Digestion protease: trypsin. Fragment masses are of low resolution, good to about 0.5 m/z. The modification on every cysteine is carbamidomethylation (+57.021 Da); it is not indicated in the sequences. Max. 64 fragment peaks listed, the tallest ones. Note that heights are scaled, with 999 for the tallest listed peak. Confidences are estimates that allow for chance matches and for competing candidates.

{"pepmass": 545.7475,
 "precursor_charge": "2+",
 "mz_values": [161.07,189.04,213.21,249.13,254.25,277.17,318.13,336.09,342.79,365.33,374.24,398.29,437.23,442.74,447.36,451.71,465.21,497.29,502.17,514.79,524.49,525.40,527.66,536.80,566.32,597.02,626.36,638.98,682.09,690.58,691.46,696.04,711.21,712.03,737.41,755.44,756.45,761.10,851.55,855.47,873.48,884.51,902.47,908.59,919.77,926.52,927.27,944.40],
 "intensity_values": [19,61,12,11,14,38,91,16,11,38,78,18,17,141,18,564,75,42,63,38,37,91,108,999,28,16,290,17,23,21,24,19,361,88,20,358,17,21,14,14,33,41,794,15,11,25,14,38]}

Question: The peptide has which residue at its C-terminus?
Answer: The residue is lysine (K).

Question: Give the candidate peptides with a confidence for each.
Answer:
1. STFETCFAK | 0.99

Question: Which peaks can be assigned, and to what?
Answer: 189.04 -> b2+, 318.13 -> b3-H2O+, 365.33 -> y3+, 442.74 -> y7-H2O++, 451.71 -> y7++, 465.21 -> b4+, 525.40 -> y4+, 536.80 -> precursor-H2O++, 566.32 -> b5+, 626.36 -> y5+, 737.41 -> y6-H2O+, 755.44 -> y6+, 756.45 -> y6+ isotope, 873.48 -> b7+, 884.51 -> y7-H2O+, 902.47 -> y7+, 926.52 -> b8-H2O+, 944.40 -> b8+

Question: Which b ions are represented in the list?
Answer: b2, b4, b5, b7 and b8.

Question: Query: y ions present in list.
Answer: y3, y4, y5, y6 and y7.

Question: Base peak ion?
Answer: Ion: precursor-H2O++. m/z: 536.80. Corresponds to the whole peptide after loss of water.